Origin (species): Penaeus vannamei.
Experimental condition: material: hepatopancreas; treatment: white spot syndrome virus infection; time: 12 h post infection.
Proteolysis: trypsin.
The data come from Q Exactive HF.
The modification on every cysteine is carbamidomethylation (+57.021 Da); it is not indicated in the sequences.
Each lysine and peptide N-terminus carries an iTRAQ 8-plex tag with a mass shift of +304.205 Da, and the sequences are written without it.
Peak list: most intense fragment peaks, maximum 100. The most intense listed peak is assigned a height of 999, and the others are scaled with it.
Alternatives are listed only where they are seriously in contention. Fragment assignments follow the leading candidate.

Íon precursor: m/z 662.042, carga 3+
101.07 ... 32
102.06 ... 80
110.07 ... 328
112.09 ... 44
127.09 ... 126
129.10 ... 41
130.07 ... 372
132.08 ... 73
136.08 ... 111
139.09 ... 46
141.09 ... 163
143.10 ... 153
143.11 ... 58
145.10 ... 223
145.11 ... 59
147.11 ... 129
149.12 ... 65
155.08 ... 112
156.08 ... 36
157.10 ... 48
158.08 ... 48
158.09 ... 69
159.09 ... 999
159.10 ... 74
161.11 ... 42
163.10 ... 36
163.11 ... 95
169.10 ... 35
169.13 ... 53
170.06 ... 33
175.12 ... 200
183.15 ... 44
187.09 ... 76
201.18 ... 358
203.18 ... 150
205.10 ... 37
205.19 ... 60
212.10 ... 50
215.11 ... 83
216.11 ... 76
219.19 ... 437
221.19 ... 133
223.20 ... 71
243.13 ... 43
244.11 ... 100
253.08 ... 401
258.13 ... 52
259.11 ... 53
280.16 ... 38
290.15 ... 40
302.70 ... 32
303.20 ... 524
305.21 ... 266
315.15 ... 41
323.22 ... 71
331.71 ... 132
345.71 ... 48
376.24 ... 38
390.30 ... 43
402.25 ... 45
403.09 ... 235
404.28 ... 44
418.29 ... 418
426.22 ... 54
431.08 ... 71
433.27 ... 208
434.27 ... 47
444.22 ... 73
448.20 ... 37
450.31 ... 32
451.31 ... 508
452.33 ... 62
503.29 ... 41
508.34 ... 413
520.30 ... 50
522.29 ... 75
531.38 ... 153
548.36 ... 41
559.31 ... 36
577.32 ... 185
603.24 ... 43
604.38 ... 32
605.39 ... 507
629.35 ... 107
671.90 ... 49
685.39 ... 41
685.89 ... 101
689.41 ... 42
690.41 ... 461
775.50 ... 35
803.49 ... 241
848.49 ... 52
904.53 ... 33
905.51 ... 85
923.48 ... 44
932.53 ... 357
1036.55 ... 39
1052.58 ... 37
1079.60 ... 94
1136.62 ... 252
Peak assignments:
451.31 → y1
508.34 → y2
605.39 → y3
303.20 → y3++
331.71 → y4++
848.49 → y5
905.51 → y6
1052.58 → y7
433.27 → b1
520.30 → b2
577.32 → b3
690.41 → b4
803.49 → b5
932.53 → b6
1079.60 → b7
1136.62 → b8
559.31 → b3-H2O
775.50 → a5
212.10 → int(GPG)
448.20 → int(FGWG)
101.07 → imm. Q
102.06 → imm. E
159.09 → imm. W
Suggested sequence: QSGLIEFGWGPGK
Reliability: 99%
PTMs: only the fixed ones
Calculated monoisotopic mass: 1983.1039 Da
Explained intensity: 41%
Observed mass: 1983.104 Da
Order taken from the database: none